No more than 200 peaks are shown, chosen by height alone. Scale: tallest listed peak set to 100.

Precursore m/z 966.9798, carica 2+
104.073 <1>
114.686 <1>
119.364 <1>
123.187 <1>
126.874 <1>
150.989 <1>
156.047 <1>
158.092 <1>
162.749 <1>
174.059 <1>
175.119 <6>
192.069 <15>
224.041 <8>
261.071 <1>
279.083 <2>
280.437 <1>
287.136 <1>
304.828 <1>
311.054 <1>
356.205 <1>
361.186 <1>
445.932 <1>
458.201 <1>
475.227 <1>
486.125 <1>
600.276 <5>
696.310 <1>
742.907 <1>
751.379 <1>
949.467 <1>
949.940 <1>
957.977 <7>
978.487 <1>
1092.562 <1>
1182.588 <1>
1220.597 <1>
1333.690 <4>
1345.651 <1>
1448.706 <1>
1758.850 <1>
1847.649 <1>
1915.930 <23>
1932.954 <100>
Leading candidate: QAREDIQNGAVYINGER, probability 0.60
Precursor neutral mass: 1931.945 Da
Fragment ions:
1932.954,precursor
957.977,precursor-H2O 2+
175.119,y1
600.276,b5
1333.690,y12
1758.850,b16
361.186,y3
978.487,y9
458.201,y4-NH3
1092.562,y10
751.379,y6
475.227,y4
1182.588,b11
1345.651,b12
356.205,b3
1448.706,y13
1220.597,y11
287.136,y2-NH3
158.092,y1-NH3

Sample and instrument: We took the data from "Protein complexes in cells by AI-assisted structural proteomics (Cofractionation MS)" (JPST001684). This one is from Bacillus subtilis subsp. subtilis str. 168. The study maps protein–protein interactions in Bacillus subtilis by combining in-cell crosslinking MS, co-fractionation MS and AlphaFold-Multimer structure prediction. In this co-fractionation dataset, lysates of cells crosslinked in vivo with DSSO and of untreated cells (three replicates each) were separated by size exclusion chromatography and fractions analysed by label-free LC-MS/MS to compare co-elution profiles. Experimental condition: strain: 168. The protein sample was treated with trypsin for digestion. Analysis was carried out on Q Exactive.